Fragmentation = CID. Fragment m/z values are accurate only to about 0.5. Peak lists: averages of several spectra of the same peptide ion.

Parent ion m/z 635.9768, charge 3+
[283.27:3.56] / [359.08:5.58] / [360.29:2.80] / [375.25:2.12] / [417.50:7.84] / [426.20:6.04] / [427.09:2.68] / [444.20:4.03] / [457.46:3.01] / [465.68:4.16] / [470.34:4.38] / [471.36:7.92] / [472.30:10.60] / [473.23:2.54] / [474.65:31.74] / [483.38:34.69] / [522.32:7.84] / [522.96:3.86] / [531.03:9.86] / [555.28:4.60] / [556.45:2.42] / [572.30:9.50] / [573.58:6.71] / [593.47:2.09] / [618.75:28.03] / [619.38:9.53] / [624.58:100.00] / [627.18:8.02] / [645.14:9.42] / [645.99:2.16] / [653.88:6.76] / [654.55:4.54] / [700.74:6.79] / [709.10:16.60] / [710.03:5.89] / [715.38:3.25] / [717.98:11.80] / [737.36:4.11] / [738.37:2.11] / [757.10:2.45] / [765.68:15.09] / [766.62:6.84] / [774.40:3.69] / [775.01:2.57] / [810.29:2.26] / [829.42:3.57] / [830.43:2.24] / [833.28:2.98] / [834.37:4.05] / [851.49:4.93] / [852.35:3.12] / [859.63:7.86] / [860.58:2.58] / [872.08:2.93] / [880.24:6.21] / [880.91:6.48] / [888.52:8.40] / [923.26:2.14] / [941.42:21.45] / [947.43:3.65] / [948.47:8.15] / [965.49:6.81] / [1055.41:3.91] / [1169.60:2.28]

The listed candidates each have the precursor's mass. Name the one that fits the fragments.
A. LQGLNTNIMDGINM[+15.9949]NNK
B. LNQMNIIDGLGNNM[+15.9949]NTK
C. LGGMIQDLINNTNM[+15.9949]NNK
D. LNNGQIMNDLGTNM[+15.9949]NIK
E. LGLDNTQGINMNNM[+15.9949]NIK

C
Matched b and y ions per candidate: 4 for A, 3 for B, 16 for C, 0 for D and 2 for E.

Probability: 0.99
Matched peaks: 483.38 [y8²⁺] | 474.65 [y8-H2O²⁺ or y8-NH3²⁺] | 941.42 [b9] | 709.10 [y12-H2O²⁺] | 717.98 [y12²⁺] | 472.30 [b5] | 531.03 [y9-H2O²⁺] | 619.38 [y5-NH3] | 572.30 [a6] | 645.14 [y11-H2O²⁺] | 948.47 [y8-NH3] | 627.18 [b12-H2O²⁺] | 522.32 [y4] | 965.49 [y8] | 653.88 [y11²⁺] | 359.08 [b4] | 851.49 [y7] | 737.36 [y6] | 774.40 [y13²⁺] | 715.38 [b7] | 852.35 [y7 iso1] | 473.23 [b5 iso1] | 1169.60 [b11] | 375.25 [y3] | 738.37 [y6 iso1]